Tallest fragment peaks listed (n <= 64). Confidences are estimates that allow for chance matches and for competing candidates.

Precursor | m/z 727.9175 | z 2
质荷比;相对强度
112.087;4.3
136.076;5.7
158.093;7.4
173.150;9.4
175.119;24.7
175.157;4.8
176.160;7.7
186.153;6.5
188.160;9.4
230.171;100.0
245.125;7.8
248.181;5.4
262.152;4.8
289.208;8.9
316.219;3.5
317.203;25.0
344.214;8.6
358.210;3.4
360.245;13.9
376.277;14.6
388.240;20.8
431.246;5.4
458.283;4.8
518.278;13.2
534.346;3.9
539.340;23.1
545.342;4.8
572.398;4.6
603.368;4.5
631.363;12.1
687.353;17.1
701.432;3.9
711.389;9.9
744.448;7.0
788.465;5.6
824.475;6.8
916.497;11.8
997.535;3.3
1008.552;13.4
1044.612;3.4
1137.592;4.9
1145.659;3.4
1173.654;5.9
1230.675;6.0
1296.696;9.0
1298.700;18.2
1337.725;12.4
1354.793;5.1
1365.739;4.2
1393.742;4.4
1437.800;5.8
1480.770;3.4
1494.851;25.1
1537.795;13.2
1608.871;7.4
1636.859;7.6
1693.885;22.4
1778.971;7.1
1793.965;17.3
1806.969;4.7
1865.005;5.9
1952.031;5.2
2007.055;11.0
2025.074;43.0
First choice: (+229.16)-NSSIIGDYK(+229.16) [secure, 99%]
PTMs: a TMT 6/10/11-plex tag on the N-terminus and a TMT 6/10/11-plex tag on K9
Explained intensity: 32%
Bonds covered: 7 of 8
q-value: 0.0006
Species: Homo sapiens
Identified fragments:
imm(Y) 136.08
cleaved tag 230.17
a1 316.22
b1 344.21
y1 376.28
b2 431.25
b3 518.28
y2 539.34
a4 603.37
b4 631.36
y4 711.39
b5 744.45
y5 824.48
b7 916.50

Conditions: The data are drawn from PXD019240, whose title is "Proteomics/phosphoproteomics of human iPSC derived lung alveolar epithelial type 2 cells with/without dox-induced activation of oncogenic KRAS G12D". The biological source of the sample is Homo sapiens. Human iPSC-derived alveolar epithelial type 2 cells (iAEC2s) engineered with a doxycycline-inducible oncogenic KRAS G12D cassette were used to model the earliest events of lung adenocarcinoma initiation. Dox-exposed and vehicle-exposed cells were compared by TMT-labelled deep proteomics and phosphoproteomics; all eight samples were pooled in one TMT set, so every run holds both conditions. Sample conditions: strain: iPSC line with NKX2-1 GFP and SFTPC tdTomato reporters; material: iPSC-derived alveolar epithelial type 2 cells; genotype: doxycycline-inducible KRAS G12D in AAVS1; extract: whole proteome; tmt mix: doxycycline vs vehicle. The peptides result from digestion with trypsin. Instrument | Q Exactive HF-X. Multiply charged fragments may be listed at their singly charged m/z, since the data were charge-deconvoluted.